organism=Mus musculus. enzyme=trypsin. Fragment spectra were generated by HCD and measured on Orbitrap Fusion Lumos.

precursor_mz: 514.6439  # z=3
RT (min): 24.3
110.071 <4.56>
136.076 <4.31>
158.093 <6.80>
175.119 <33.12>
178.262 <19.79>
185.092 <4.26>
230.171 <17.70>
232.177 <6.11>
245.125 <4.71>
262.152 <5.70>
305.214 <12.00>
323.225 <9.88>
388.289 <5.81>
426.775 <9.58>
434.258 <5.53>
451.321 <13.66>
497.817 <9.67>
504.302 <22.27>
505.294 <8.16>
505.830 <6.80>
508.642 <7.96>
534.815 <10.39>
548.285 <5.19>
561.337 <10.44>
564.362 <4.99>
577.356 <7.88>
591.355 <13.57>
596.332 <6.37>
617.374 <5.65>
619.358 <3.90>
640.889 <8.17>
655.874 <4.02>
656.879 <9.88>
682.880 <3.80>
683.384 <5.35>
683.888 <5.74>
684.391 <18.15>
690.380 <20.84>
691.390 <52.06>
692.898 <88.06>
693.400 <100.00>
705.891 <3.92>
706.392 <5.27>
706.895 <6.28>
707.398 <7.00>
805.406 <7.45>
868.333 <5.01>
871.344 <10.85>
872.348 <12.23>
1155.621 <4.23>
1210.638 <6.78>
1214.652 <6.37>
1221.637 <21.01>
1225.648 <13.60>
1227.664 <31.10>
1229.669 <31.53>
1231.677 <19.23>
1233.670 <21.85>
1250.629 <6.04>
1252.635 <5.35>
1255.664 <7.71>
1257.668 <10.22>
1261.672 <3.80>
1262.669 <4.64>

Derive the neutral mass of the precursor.
1540.910 Da, obtained as 3 × (m/z − 1.00728).

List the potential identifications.
1) [+304.2071]-K[+304.2071]DESLVSR (confidence 99%)

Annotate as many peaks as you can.
175.119 (y1) | 690.380 (y6) | 591.355 (b5^2) | 305.214 (tag ion) | 561.337 (y5) | 534.815 (b4^2) | 426.775 (b2^2) | 640.889 (b6^2) | 508.642 (precursor-18^3) | 805.406 (y7) | 158.093 (y1-17) | 262.152 (y2) | 245.125 (y2-17)

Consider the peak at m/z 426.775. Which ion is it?
You are looking at b2^2 at m/z 426.775, which corresponds to the first 2 residues (KD), charge 2+.

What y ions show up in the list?
y1, y2, y5, y6 and y7.

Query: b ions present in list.
b2, b4, b5 and b6.

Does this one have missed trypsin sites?
Missed cleavage count: 1; located after K1.